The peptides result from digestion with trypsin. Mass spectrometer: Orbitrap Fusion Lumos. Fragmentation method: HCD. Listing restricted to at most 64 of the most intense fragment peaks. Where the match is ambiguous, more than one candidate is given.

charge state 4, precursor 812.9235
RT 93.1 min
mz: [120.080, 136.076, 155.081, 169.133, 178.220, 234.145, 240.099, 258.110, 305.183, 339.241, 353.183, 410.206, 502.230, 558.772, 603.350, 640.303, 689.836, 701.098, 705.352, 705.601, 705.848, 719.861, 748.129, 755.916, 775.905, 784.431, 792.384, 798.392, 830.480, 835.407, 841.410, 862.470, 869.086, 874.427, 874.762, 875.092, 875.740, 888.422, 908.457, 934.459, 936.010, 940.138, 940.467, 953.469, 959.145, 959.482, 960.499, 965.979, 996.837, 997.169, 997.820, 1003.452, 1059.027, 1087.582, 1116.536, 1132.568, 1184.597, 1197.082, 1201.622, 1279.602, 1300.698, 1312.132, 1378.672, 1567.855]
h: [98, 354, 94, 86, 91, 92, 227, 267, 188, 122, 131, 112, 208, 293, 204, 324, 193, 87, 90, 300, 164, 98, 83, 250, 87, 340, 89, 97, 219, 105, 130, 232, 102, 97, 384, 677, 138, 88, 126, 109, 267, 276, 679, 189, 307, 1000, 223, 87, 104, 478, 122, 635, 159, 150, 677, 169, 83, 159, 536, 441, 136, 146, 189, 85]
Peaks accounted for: b9 (1116.536); b8 (1003.452); y11 (1201.622); b10 (1279.602); Imm-Y (136.076); y15²⁺ (784.431); b10²⁺ (640.303); b9²⁺ (558.772); int. QE (258.110); y18²⁺ (936.010); y14²⁺ (755.916); y17²⁺ (862.470); int. QE-H2O (240.099); y8 (830.480); b8²⁺ (502.230); y6 (603.350); b11²⁺ (689.836); b11 (1378.672); y3 (305.183); y10 (1087.582); y12 (1300.698); b14²⁺ (841.410); int. YVF (410.206); Imm-F (120.080); int. GP (155.081); y2 (234.145); b7 (888.422); b17-H2O²⁺ (965.979); y15-NH3²⁺ (775.905); y15 (1567.855); y11-NH3 (1184.597)
Possible identities:
- NPREDYLDIYVFGVGPLVNQENINALASK (high)
Chemical formula: C146H226N38O46; Calculated monoisotopic mass: 3247.6513 Da; Error: +4.2 ppm; Share of listed intensity explained: 50%; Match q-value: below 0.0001; Observed mass: 3247.665 Da; Order taken from the database: N1-L7, G13-V14, P16-L17, Q20-E21, N22-I23, N24-L26, S28-K29